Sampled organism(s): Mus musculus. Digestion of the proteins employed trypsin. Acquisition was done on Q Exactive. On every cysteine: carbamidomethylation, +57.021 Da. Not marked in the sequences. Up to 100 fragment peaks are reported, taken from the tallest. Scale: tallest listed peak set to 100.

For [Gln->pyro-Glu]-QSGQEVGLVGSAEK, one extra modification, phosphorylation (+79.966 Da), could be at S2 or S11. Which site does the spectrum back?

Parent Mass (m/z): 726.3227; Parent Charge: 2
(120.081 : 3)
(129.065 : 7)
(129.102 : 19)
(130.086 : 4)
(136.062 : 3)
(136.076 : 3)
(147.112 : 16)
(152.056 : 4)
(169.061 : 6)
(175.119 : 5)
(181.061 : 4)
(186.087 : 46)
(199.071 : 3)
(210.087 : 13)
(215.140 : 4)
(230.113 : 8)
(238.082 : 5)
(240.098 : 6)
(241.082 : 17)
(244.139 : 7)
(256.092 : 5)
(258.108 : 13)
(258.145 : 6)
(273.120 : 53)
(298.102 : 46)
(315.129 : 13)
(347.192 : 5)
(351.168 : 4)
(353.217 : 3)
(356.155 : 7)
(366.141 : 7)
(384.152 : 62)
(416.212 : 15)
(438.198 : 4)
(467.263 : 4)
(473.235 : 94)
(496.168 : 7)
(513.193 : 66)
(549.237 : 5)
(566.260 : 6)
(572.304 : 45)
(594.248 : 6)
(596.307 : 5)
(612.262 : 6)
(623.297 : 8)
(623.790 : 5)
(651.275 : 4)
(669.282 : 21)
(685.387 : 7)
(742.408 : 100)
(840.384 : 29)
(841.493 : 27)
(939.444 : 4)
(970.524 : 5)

It sits on S11: [Gln->pyro-Glu]-QSGQEVGLVGS[Phospho]AEK. The evidence from b4 at 384.152, b5 at 513.193 and y8 at 840.384 fits S11 and not S2.

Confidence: almost certain
What each peak is: 129.102 -> y1-H2O | 130.086 -> y1-NH3 | 147.112 -> y1 | 181.061 -> b2-H2O | 186.087 -> int GQ | 199.071 -> b2 | 230.113 -> int QE-CO | 238.082 -> b3-H2O | 240.098 -> int QE-H2O | 256.092 -> b3 | 258.108 -> int QE | 258.145 -> y2-H2O | 273.120 -> int SGQ | 315.129 -> int GQE | 347.192 -> y3 | 356.155 -> a4 | 366.141 -> b4-H2O | 384.152 -> b4 | 416.212 -> y4-H3PO4 | 473.235 -> y5-H3PO4 | 496.168 -> b5-NH3 | 513.193 -> b5 | 572.304 -> y6-H3PO4 | 594.248 -> b6-H2O | 612.262 -> b6 | 651.275 -> b7-H2O | 669.282 -> b7 | 685.387 -> y7-H3PO4 | 742.408 -> y8-H3PO4 | 840.384 -> y8 | 939.444 -> y9 | 970.524 -> y10-H3PO4